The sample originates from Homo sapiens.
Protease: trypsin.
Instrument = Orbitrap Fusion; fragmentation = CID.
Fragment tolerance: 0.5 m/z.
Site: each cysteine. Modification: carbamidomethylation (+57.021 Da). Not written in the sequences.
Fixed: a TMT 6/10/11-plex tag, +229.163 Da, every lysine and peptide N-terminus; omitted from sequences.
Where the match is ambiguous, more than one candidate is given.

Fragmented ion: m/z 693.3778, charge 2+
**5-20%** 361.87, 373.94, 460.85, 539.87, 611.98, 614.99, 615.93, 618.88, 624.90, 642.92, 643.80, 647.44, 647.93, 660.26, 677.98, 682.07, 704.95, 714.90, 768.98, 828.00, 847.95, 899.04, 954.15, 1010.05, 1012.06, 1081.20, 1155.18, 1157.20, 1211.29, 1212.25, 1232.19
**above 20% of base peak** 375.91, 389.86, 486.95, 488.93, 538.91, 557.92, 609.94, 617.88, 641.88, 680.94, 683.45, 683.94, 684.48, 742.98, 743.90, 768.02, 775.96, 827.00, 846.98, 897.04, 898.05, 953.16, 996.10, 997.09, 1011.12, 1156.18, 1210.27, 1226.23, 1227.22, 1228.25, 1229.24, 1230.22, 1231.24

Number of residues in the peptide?
Length: 8 residues.

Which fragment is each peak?
a1: 361.87
y1: 375.91
b1: 389.86
a2: 460.85
b2: 488.93
y2: 538.91
y2 isotope: 539.87
y3: 609.94
b3: 617.88
b3 isotope: 618.88
y4: 680.94
y4 isotope: 682.07
prec-H2O^2: 683.94
b4: 704.95
y5: 768.02
y5 isotope: 768.98
b5: 775.96
b6: 846.98
b6 isotope: 847.95
y6: 897.04
y7: 996.10
y7 isotope: 997.09
b7: 1010.05

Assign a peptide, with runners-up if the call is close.
CVESAAYK, probability 99%